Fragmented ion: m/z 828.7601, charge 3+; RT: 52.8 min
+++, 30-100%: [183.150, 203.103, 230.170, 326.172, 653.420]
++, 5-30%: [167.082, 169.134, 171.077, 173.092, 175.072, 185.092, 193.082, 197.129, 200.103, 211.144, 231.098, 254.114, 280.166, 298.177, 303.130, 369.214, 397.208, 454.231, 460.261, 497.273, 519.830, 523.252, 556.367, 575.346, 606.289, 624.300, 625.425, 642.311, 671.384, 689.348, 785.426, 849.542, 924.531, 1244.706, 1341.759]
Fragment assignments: 193.08 (y2), 689.35 (y7), 1244.71 (y10), 1341.76 (y11), 671.38 (y11(2+)), 231.10 (b2), 175.07 (y2-H2O), 303.13 (y3-H2O), 203.10 (a2), 280.17 (int PVT-H2O), 298.18 (int PVT), 326.17 (int PLD), 369.21 (int PVTA), 397.21 (int PLDA), 454.23 (int PLDAG), 497.27 (int PVTAQ), 556.37 (int PTK[+229.1629]), 653.42 (int PPTK[+229.1629]), 849.54 (int PPTK[+229.1629]PV), 230.17 (cleaved tag)
Match: TEPLDAGSTPSSPPTK[+229.1629]PVTAQSS (toss-up)
Measured neutral mass: 2483.258 Da

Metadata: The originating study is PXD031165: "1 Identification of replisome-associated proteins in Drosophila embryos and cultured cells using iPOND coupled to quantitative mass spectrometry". Sample: Drosophila melanogaster. Sample conditions: extract: iPOND streptavidin pull-down of EdU-labelled nascent chromatin; multiplexed conditions: EdU pulse and thymidine chase replicates. Enzyme: trypsin. Fragmentation = HCD.